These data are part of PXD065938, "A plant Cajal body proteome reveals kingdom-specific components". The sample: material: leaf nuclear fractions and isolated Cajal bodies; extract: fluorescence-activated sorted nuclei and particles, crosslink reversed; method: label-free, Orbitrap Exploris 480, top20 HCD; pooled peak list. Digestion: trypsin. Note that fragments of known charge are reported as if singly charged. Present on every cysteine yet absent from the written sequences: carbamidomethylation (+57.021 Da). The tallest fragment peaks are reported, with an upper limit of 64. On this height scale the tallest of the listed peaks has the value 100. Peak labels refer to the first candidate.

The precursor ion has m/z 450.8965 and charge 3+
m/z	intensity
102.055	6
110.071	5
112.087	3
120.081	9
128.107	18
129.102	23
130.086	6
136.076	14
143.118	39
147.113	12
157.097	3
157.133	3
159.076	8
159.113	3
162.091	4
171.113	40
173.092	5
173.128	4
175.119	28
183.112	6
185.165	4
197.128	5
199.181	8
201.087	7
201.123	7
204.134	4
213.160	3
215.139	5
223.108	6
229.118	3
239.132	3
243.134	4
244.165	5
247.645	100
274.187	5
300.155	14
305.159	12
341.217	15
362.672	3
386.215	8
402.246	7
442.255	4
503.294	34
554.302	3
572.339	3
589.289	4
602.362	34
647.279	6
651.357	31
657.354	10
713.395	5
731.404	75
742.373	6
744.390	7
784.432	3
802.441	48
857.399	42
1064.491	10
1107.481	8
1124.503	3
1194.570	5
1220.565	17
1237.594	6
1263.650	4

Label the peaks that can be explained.
175.12 y1, 247.65 y3(2+), 305.16 y4(2+), 362.67 y5(2+), 1124.50 y8, 1237.59 y9, 742.37 b6, 857.40 b7, 239.13 y3-NH3(2+), 1107.48 y8-NH3, 1220.57 y9-NH3, 199.18 a2, 102.06 Imm-E, 112.09 Imm-R-NH3, 136.08 Imm-Y

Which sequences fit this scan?
IIDREDDYRR (0.99)

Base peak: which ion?
Ion: y3(2+). m/z: 247.645. Corresponds to the last 3 residues (YRR), charge 2+.

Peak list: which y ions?
y1, y3, y4, y5, y8 and y9.

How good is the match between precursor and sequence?
The error is -0.8 ppm, given a calculated m/z of 450.8969.

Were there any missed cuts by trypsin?
After R4 and R9; 2 in total.